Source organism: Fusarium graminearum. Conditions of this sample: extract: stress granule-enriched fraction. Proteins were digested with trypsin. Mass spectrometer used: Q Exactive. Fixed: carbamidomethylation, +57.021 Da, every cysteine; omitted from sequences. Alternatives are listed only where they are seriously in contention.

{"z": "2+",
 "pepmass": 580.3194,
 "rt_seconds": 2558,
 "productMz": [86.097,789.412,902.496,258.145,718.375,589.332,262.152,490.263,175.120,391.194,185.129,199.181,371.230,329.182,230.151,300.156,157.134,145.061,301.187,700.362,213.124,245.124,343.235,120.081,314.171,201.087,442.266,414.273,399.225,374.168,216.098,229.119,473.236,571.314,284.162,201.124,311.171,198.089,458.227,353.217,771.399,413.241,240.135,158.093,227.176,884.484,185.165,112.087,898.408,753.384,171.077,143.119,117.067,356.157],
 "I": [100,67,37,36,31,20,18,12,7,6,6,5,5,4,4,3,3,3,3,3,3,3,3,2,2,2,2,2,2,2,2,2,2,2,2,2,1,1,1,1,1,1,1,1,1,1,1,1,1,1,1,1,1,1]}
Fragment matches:
86.097: L/I immonium
789.412: y7
902.496: y8
258.145: b3
718.375: y6
589.332: y5
262.152: y2
490.263: y4
175.120: y1
391.194: y3
185.129: int(IA)
199.181: int(II-CO)
371.230: b4
230.151: a3
300.156: int(AEV)
157.134: int(IA-CO)
145.061: b2
700.362: y6-H2O
245.124: y2-NH3
343.235: a4
314.171: int(IAE)
201.087: int(AE)
442.266: b5
414.273: a5
399.225: int(AEVV)
374.168: y3-NH3
229.119: int(EV)
473.236: y4-NH3
571.314: b6
201.124: int(EV-CO)
353.217: b4-H2O
771.399: y7-H2O
413.241: int(IAEV)
240.135: b3-H2O
158.093: y1-NH3
227.176: int(II)
884.484: y8-H2O
112.087: R-NH3 immonium
117.067: a2
Possible sequences:
#1 SGIIAEVVESR (0.99)
PTMs: none
Molecular formula: C49H86N14O18
Error: -0.2 ppm
Bond coverage: 9 of 10
From protein: Dehydrogenase FUB6 (FUG_LOCUS211466, A0A2H3GU77)
Position in protein: 83-93
Organism: Gibberella zeae
Stretches of unproven order: S1-G2